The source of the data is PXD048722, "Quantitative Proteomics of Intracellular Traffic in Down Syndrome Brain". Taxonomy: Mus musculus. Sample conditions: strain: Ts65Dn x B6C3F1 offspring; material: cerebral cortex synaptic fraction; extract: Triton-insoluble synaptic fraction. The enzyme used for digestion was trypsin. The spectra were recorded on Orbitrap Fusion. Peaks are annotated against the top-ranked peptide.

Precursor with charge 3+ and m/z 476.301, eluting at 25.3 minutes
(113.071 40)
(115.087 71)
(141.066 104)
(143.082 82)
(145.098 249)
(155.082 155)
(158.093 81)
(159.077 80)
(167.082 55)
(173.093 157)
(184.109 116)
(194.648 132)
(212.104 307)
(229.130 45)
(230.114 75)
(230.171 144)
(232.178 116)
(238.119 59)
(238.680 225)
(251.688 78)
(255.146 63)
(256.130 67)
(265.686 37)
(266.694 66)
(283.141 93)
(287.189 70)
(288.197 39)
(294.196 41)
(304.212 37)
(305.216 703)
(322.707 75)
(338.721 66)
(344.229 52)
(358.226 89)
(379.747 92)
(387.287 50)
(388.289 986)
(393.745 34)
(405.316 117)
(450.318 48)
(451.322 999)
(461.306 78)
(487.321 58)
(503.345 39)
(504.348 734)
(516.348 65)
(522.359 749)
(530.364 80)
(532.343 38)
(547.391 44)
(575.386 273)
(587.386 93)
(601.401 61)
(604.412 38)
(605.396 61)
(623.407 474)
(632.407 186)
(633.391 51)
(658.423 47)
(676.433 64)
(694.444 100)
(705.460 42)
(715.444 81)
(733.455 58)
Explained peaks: {"451.322": "y1 +K(+304.21)", "522.359": "y2 +A", "623.407": "y3 +T", "694.444": "y4 +A", "504.348": "b2 +K(+304.21)A", "575.386": "b3 +A", "288.197": "b3²⁺", "632.407": "b4 +G", "733.455": "b5 +T", "605.396": "y3-H2O", "676.433": "y4-H2O", "338.721": "y4-H2O²⁺", "487.321": "b2-NH3", "715.444": "b5-H2O", "358.226": "b5-H2O²⁺", "393.745": "b6-H2O²⁺", "405.316": "a1", "547.391": "a3", "604.412": "a4", "705.460": "a5", "115.087": "int AA-CO", "141.066": "int GT-H2O", "143.082": "int AA", "145.098": "int TA-CO", "155.082": "int TA-H2O", "159.077": "int GT", "173.093": "int TA", "212.104": "int AGT-H2O", "230.114": "int AGT", "305.216": "cleaved tag"}
Candidate sequences: {"K(+304.21)AAGTATAK(+304.21)": 0.90, "(+304.21)-KAAGTATAK(+304.21)": 0.05}
Same sequence; the site is what is uncertain.
PTMs: a TMTpro tag on K1 and a TMTpro tag on K9
Intensity explained: 65%
Cleavages seen: 7 of 8
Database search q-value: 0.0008
Protein: Histone H1.4 (H1-4, P43274)
Protein's organism: Mus musculus
Precursor neutral mass: 1425.881 Da
Order not shown by the fragments: K1-A2